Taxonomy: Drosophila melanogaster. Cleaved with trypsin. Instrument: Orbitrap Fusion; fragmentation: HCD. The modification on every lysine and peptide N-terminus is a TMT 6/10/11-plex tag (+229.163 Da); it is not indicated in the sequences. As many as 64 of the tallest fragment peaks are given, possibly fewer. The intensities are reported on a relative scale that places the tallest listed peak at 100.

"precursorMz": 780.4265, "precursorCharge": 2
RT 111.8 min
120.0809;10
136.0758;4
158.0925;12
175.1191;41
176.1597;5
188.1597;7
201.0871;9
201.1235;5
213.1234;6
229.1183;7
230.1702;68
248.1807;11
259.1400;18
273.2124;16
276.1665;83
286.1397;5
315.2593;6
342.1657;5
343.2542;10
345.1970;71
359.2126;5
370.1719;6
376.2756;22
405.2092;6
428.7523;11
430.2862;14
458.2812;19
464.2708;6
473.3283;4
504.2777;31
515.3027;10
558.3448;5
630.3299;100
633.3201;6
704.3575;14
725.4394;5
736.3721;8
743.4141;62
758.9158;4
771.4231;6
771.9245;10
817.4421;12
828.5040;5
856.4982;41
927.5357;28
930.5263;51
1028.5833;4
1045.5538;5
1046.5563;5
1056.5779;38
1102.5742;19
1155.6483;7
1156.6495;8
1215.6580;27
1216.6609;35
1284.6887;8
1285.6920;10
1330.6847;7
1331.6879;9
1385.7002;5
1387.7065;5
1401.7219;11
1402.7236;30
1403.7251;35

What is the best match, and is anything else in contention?
1. DLGDLLAEVETR - 99%

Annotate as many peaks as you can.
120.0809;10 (unassigned)
136.0758;4 (unassigned)
158.0925;12 (y1-NH3)
175.1191;41 (y1)
176.1597;5 (unassigned)
188.1597;7 (unassigned)
201.0871;9 (internal-AE)
201.1235;5 (internal-DL-CO)
213.1234;6 (unassigned)
229.1183;7 (internal-DL)
230.1702;68 (cleaved tag)
248.1807;11 (unassigned)
259.1400;18 (y2-NH3)
273.2124;16 (unassigned)
276.1665;83 (y2)
286.1397;5 (internal-LGD)
315.2593;6 (unassigned)
342.1657;5 (unassigned)
343.2542;10 (unassigned)
345.1970;71 (b1)
359.2126;5 (unassigned)
370.1719;6 (unassigned)
376.2756;22 (unassigned)
405.2092;6 (y3)
428.7523;11 (unassigned)
430.2862;14 (a2)
458.2812;19 (b2)
464.2708;6 (unassigned)
473.3283;4 (unassigned)
504.2777;31 (y4)
515.3027;10 (b3)
558.3448;5 (unassigned)
630.3299;100 (b4)
633.3201;6 (y5)
704.3575;14 (y6)
725.4394;5 (unassigned)
736.3721;8 (unassigned)
743.4141;62 (b5)
758.9158;4 (unassigned)
771.4231;6 (precursor-H2O++)
771.9245;10 (precursor-H2O++ iso1)
817.4421;12 (y7)
828.5040;5 (a6)
856.4982;41 (b6)
927.5357;28 (b7)
930.5263;51 (y8)
1028.5833;4 (a8)
1045.5538;5 (y9)
1046.5563;5 (y9 iso1)
1056.5779;38 (b8)
1102.5742;19 (y10)
1155.6483;7 (b9)
1156.6495;8 (b9 iso1)
1215.6580;27 (y11)
1216.6609;35 (y11 iso1)
1284.6887;8 (b10)
1285.6920;10 (b10 iso1)
1330.6847;7 (unassigned)
1331.6879;9 (unassigned)
1385.7002;5 (unassigned)
1387.7065;5 (unassigned)
1401.7219;11 (unassigned)
1402.7236;30 (unassigned)
1403.7251;35 (unassigned)

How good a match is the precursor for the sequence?
Computed m/z 780.4275, giving -1.3 ppm error.

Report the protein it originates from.
Ciz1 zinc finger protein, isoform A (Ciz1, Q9VT61), residues 781 to 792.

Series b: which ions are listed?
b1, b2, b3, b4, b5, b6, b7, b8, b9 and b10.